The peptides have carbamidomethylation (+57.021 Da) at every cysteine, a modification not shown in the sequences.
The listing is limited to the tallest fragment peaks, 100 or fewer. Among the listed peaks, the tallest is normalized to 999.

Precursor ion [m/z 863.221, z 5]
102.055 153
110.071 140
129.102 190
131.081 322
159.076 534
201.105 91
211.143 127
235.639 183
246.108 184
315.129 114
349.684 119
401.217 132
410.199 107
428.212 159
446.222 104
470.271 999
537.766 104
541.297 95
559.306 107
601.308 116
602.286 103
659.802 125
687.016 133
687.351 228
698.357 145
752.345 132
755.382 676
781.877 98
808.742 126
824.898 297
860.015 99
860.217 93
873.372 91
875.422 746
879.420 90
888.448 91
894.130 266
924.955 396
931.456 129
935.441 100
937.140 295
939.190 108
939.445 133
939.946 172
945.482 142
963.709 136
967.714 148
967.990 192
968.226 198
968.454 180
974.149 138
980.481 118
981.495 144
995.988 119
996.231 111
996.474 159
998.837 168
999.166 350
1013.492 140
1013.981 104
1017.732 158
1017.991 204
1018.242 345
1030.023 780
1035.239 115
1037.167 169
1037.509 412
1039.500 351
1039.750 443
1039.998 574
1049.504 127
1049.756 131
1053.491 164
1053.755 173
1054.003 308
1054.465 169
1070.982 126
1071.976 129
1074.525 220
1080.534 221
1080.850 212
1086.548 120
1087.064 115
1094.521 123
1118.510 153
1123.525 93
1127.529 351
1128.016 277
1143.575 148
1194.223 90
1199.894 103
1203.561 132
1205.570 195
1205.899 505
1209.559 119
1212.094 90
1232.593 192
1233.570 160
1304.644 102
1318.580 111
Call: TGSSLLKEEEEDGQEGSIHNLPLVTSQRPFYDGPMPTPR
Confidence: very strong, 99%
Mods: none | Elemental formula: C186H291N51O65S | Share of listed intensity explained: 57% | Residues whose order the peaks leave open: T1-G2, S4-L5, K7-E9, G13-Q14, G16-H19, S26-D32, P36-R39
Annotated peaks: 470.271 (y4) | 235.639 (y4++) | 601.308 (y5) | 698.357 (y6) | 349.684 (y6++) | 755.382 (y7) | 824.898 (y14++) | 875.422 (y15++) | 924.955 (y16++) | 981.495 (y17++) | 1030.023 (y18++) | 687.016 (y18+++) | 1086.548 (y19++) | 1143.575 (y20++) | 894.130 (y24+++) | 937.140 (y25+++) | 998.837 (y27+++) | 1037.167 (y28+++) | 159.076 (b2) | 246.108 (b3) | 446.222 (b5) | 559.306 (b6) | 945.482 (b9) | 1074.525 (b10) | 537.766 (b10++) | 1203.561 (b11) | 602.286 (b11++) | 1318.580 (b12) | 659.802 (b12++) | 752.345 (b14++) | 1070.982 (b20++) | 1127.529 (b21++) | 1232.593 (b23++) | 1205.570 (b33+++) | 315.129 (b4-H2O) | 428.212 (b5-H2O) | 541.297 (b6-H2O) | 1118.510 (b21-H2O++) | 131.081 (a2) | 211.143 (internal LP) | 102.055 (Imm-E) | 110.071 (Imm-H) | 687.351 (y18+++ iso1) | 999.166 (y27+++ iso1) | 1037.509 (y28+++ iso1) | 1205.899 (b33+++ iso1)

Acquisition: The origin of the sample is Homo sapiens. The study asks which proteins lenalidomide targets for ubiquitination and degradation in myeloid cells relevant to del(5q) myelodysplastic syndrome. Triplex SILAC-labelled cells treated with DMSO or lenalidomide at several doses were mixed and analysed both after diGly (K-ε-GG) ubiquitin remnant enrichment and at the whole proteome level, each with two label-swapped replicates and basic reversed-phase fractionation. Experimental condition: extract: whole proteome; method: triplex SILAC (light/medium/heavy), basic reversed-phase fractionation, Q Exactive; silac mix: light lenalidomide 1 uM, medium lenalidomide 10 uM, heavy DMSO; fraction: 12. For digestion, trypsin was used. Fragmentation was done with HCD.